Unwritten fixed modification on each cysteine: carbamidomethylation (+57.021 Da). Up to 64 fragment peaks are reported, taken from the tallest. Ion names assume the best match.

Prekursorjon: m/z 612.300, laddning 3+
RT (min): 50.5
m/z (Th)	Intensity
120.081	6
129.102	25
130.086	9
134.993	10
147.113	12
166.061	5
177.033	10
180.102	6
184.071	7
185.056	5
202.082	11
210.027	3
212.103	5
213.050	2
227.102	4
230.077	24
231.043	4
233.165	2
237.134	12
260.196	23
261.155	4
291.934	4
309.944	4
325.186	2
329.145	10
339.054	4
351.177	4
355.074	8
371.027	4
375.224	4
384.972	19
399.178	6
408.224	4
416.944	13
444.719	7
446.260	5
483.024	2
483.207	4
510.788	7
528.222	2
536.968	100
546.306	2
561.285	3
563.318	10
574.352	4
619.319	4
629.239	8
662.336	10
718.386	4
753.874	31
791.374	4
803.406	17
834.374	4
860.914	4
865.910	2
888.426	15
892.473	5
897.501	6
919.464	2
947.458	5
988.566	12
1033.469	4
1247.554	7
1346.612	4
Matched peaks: y1 +K at 147.113, y2 +L at 260.196, y3 +D at 375.224, y4 +A at 446.260, y5 +D at 561.285, y6 +T at 662.336, y7 +E at 791.374, y8 +P at 888.426, y8++ at 444.719, y13++ at 753.874, y14++ +V at 803.406, y15++ +D at 860.914, b2 +ND at 230.077, b3 +V at 329.145, b7 at 834.374, b8 +L at 947.458, y1-H2O at 129.102, y1-NH3 at 130.086, b2-NH3 at 213.050, a2 at 202.082, a8 at 919.464, internal PETDAD at 629.239
First choice: NDVGYRELPETDADLK
Probability correct: 99%
Theoretical neutral mass: 1833.8745 Da
Protein: Histone PARylation factor 1 (HPF1, Q9NWY4)
Protein positions: 234-249
Stretches of unproven order: G4-E7

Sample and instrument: organism=Homo sapiens. Sample details: strain: HEK293; material: cells; method: affinity purification LC-MS/MS, Q Exactive. Digestion: trypsin. Peptides were fragmented with HCD.